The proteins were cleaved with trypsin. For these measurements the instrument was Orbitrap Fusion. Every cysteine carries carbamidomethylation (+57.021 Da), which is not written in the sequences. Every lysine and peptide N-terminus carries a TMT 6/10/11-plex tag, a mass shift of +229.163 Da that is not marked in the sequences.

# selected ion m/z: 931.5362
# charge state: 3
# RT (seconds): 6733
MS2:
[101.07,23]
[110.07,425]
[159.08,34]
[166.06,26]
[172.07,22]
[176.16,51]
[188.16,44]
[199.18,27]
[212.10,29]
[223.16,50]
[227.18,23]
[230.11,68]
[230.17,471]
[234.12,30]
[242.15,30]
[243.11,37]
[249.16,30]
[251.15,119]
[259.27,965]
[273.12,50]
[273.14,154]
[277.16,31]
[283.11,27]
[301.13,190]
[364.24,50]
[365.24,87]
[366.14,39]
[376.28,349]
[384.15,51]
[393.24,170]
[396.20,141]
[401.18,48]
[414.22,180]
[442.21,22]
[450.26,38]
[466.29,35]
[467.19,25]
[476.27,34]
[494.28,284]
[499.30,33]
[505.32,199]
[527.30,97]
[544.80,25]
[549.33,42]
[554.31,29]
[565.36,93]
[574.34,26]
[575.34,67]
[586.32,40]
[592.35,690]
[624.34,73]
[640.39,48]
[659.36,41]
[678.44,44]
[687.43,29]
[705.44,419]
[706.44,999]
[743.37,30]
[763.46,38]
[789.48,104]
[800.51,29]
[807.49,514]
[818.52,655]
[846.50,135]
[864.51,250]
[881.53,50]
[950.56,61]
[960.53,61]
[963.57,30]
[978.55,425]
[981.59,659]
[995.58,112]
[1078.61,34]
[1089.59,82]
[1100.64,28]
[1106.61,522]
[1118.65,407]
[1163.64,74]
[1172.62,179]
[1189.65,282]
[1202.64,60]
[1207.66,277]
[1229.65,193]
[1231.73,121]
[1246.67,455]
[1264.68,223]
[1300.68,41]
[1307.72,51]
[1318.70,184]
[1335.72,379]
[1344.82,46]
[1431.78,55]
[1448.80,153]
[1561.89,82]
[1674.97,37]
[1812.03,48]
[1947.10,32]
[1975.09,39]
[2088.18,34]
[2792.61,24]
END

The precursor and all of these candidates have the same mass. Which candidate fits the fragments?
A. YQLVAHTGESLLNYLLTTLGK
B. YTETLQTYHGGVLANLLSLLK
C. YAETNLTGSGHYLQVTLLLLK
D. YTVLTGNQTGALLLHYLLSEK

D; YTVLTGNQTGALLLHYLLSEK. Matched b and y fragment ions: 2 for A, 4 for B, 3 for C and 26 for D.

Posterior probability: 99%
Annotated peaks: immonium Q 101.07, immonium H 110.07, int(TG) 159.08, int(GN) 172.07, int(LL-CO) 199.18, int(QT-H2O) 212.10, int(LH-CO) 223.16, int(LL) 227.18, int(QT) 230.11, tag ion 230.17, int(GAL) 242.15, int(NQ) 243.11, int(YL-CO) 249.16, int(LH) 251.15, int(TGN) 273.12, int(HY-CO) 273.14, int(YL) 277.16, int(HY) 301.13, int(LLH) 364.24, a1 365.24, y1 376.28, b1 393.24, int(TGNQ) 401.18, int(LHY) 414.22, a2 466.29, b2-H2O 476.27, b2 494.28, y2 505.32, int(LLHY) 527.30, a3 565.36, y3-H2O 574.34, b3-H2O 575.34, y3 592.35, a4 678.44, y4-H2O 687.43, y4 705.44, b4 706.44, b5-H2O 789.48, y5-H2O 800.51, b5 807.49, y5 818.52, b6-H2O 846.50, b6 864.51, a7 950.56, y6-H2O 963.57, b7 978.55, y6 981.59, a8 1078.61, b8-NH3 1089.59, y18++ 1100.64, b8 1106.61, y7 1118.65, b9-H2O 1189.65, b9 1207.66, y8 1231.73, b10-H2O 1246.67, b10 1264.68, a11 1307.72, b11 1335.72, y9 1344.82, b12-NH3 1431.78, b12 1448.80, b13 1561.89, b14 1674.97, b15 1812.03, a16 1947.10, b16 1975.09, b17 2088.18, p 2792.61